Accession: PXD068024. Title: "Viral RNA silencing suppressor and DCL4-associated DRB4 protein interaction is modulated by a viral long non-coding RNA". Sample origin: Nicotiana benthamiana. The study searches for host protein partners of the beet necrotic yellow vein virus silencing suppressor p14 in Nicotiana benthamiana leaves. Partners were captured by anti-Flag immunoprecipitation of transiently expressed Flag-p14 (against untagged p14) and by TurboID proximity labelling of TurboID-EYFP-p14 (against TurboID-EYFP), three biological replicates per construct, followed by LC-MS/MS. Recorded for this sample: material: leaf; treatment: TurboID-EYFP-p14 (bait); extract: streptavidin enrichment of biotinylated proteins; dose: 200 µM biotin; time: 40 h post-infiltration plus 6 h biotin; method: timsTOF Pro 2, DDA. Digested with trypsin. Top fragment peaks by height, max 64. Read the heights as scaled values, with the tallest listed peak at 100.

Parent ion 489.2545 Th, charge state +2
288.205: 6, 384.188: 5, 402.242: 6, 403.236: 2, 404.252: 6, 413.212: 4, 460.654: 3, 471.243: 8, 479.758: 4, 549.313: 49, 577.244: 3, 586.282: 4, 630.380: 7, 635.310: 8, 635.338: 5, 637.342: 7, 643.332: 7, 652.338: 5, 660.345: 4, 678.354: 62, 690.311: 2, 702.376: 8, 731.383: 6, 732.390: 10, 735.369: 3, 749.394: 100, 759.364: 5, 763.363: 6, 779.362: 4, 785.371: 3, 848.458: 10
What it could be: {"EVAEFNLR": "99%"}
Mods: none; Elemental formula: C43H68N12O14; Calculated monoisotopic mass: 976.4978 Da; Error: -3.4 ppm; Explained intensity: 68%; Cleavages seen: 6 of 7; Observed mass: 976.494 Da
Labelled peaks:
288.205,y2
402.242,y3
549.313,y4
678.354,y5
749.394,y6
848.458,y7
690.311,b6
660.345,y5-18
731.383,y6-18
785.371,b7-18